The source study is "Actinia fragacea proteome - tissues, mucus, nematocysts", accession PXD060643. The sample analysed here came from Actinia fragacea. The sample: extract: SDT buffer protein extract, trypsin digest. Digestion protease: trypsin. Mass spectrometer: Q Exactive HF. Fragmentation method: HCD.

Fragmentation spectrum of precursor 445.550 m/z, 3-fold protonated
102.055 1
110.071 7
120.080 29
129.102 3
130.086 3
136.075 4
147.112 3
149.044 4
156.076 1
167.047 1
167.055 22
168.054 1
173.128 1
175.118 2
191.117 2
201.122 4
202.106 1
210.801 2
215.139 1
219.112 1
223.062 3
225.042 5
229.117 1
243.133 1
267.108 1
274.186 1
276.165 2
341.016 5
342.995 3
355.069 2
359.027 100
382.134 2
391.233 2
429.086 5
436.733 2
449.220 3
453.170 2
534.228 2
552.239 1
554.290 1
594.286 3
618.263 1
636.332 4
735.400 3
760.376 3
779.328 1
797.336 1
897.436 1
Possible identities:
1. FADEHVTGSPFK (99%)
Modified residues: none; Monoisotopic mass: 1333.6303 Da; Cleavages seen: 7 of 11; Protein match: Filamin-A-like (LOC116305872, A0A6P8IWE9); Residues: 2408-2419; Measured neutral mass: 1333.628 Da
Peak labels:
m/z 147.112: y(1)
m/z 391.233: y(3)
m/z 636.332: y(6)
m/z 735.400: y(7)
m/z 436.733: y(8)++
m/z 594.286: y(11)++
m/z 219.112: b(2)
m/z 129.102: y(1)-H2O
m/z 130.086: y(1)-NH3
m/z 191.117: a(2)
m/z 382.134: DEH internal
m/z 453.170: ADEH internal
m/z 102.055: immonium E
m/z 110.071: immonium H
m/z 120.080: immonium F